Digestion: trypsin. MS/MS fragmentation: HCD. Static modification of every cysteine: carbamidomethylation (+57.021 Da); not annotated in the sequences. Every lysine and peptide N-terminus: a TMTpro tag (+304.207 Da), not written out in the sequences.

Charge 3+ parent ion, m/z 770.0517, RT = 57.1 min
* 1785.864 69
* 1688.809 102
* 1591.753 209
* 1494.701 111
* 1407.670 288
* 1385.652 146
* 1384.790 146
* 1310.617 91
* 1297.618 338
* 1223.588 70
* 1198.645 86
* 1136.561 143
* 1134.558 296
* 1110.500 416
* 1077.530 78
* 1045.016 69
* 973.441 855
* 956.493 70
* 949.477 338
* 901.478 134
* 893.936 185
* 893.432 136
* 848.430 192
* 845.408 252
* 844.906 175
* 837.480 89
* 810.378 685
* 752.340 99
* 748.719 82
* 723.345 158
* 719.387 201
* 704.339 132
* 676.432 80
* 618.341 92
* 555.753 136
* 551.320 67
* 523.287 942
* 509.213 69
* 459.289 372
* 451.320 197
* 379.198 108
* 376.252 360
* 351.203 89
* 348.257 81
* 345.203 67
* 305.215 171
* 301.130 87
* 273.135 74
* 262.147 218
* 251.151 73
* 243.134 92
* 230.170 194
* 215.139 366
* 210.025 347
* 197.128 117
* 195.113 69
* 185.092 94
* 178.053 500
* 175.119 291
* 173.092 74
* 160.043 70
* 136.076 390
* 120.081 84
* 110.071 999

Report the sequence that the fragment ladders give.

Precursor m/z 770.0517, charge 3+, neutral mass 2307.133 Da.

Take water plus a proton (19.018) as the start and read the y series from the C-terminus:
y1 175.119: +156.101 = R
y? 509.213: +334.094 = residues left unassigned
y? 723.345: +214.132 = a gap that fits L/I + T (order open)
y? 810.378: +87.033 = S
y? 973.441: +163.063 = Y
y? 1110.500: +137.059 = H
y? 1223.588: +113.088 = L/I
y? 1310.617: +87.029 = S
y? 1407.670: +97.053 = P
y? 1494.701: +87.031 = S
y? 1591.753: +97.052 = P
y? 1688.809: +97.056 = P
y? 1785.864: +97.055 = P
Mass difference, last y ion to MH+: 522.28 = a gap that fits A + M(+15.99), or M + S, after taking off the terminal +304.21 (order open)

With a proton (1.007) as the starting point, the b ladder from the N-terminus reads:
b1 376.252: +375.245 = A with the terminal +304.21
b2 523.287: +147.035 = M(+15.99)
b? 901.478: +378.191 = residues left unassigned
b? 1198.645: +297.167 = residues left unassigned

What the steps support is AM[Oxidation]PPPSPSLHYS<214.132><334.094>R; they leave the rest open. L stands for leucine or isoleucine, which have the same mass.

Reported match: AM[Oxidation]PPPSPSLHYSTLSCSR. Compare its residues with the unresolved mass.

TL weighs 214.132, for the gap of 214.132.
SC[Carbamidomethyl]S weighs 334.095, for the gap of 334.094.
The whole peptide comes to 2307.131 Da, against 2307.133 measured.

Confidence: very strong, 99%
Peak annotations:
110.071  Imm-H
136.076  Imm-Y
175.119  y1+
185.092  PS internal
195.113  PP internal
197.128  TL-H2O internal
215.139  TL internal
251.151  LH internal
273.135  HY-CO internal
301.130  HY internal
305.215  intact tag
348.257  a1+
376.252  b1+
379.198  PPPS internal
459.289  b2-CH4SO+
509.213  y4+
523.287  b2+
555.753  y9++
704.339  y12++
723.345  y6+
748.719  precursor-CH4SO+++
810.378  y7+
837.480  b6-CH4SO+
844.906  y15++
845.408  y15++ 13C
893.432  y16++
893.936  y16++ 13C
901.478  b6+
973.441  y8+
1110.500  y9+
1198.645  b9+
1223.588  y10+
1310.617  y11+
1407.670  y12+
1494.701  y13+
1591.753  y14+
1688.809  y15+
1785.864  y16+